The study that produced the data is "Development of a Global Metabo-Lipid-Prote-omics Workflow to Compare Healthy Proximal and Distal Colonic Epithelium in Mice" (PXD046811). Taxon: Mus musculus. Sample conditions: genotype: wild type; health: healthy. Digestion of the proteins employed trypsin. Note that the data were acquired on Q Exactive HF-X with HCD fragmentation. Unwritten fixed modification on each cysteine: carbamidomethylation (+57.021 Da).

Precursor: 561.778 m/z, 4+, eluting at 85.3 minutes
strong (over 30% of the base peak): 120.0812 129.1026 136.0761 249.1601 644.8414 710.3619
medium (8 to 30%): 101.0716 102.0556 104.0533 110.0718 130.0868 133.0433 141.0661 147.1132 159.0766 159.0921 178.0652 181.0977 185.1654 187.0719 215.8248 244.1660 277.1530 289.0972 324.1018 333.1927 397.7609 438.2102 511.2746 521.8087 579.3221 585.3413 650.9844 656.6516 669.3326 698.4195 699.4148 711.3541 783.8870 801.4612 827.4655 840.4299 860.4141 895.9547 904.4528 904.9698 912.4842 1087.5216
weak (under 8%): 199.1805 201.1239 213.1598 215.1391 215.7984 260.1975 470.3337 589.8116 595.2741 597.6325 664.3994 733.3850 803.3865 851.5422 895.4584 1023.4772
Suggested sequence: IYCQITQHLLQNHMMWK
Posterior probability: 0.99
Modifications: only the fixed ones; Backbone bonds with an ion: 9 of 16; Observed mass: 2243.083 Da
Assignments:
m/z 101.07: Q immonium
m/z 104.05: M immonium
m/z 110.07: H immonium
m/z 129.10: y1-H2O
m/z 130.09: y1-NH3
m/z 133.04: C(cam) immonium
m/z 136.08: Y immonium
m/z 147.11: y1
m/z 159.09: W immonium
m/z 249.16: a2
m/z 277.15: b2
m/z 333.19: y2
m/z 595.27: y4
m/z 656.65: y15(3+)
m/z 669.33: y10(2+)
m/z 783.89: y12(2+)
m/z 840.43: y13(2+)
m/z 895.46: y14-H2O(2+)
m/z 895.95: y14-NH3(2+)
m/z 904.45: y14(2+)
m/z 1087.52: y8